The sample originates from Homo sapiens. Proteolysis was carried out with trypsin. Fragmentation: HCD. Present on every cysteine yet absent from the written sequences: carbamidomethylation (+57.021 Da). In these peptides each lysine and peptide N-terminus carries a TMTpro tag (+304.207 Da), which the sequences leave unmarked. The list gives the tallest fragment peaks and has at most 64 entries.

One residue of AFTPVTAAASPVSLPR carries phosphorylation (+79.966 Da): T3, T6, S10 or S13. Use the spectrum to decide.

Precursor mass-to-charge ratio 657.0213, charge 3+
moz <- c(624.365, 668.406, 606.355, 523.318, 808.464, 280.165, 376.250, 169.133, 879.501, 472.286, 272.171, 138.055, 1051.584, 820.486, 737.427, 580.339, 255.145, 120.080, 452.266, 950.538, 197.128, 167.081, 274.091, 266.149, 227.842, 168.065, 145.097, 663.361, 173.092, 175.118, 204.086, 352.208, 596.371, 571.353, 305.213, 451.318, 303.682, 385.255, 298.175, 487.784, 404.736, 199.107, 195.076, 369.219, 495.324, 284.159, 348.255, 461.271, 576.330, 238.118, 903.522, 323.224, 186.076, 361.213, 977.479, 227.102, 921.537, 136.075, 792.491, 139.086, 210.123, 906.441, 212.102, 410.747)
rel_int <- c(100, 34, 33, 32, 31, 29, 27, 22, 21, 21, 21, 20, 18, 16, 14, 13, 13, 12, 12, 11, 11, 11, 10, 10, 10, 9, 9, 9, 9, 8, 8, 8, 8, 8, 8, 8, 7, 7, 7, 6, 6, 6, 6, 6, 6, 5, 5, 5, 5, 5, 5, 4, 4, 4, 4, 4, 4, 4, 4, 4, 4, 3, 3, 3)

The observation of y4 at 472.286, y5 at 571.353 and y6 at 668.406 is consistent with S10 and inconsistent with S13. Localization to S10 is in line with y8 at 906.441, b6 at 921.537 and y9 at 977.479; localization to T6 is not. The observation of b5 at 820.486, b6 at 921.537 and y9 at 977.479 is consistent with S10 and inconsistent with T3. S10 carries the modification: AFTPVTAAAS(ph)PVSLPR.

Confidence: firm
What each peak is: 624.365 b3, 668.406 y6, 606.355 b3-H2O, 523.318 b2, 808.464 y8-H3PO4, 280.165 internal-TPV-H2O, 376.250 b1, 169.133 internal-PV-CO, 879.501 y9-H3PO4, 472.286 y4, 272.171 y2, 1051.584 y11-H3PO4, 820.486 b5, 737.427 y7-H3PO4, 255.145 y2-NH3, 120.080 F immonium, 950.538 y10-H3PO4, 197.128 internal-PV, 266.149 internal-PVS-H2O, 145.097 internal-TA-CO, 173.092 internal-TA, 175.118 y1, 596.371 a3, 571.353 y5, 305.213 intact tag, 385.255 y3, 298.175 internal-TPV, 404.736 y8-H3PO4++, 199.107 internal-TP, 369.219 y7-H3PO4++, 495.324 a2, 284.159 internal-PVS, 348.255 a1, 903.522 b6-H2O, 977.479 y9, 921.537 b6, 792.491 a5, 906.441 y8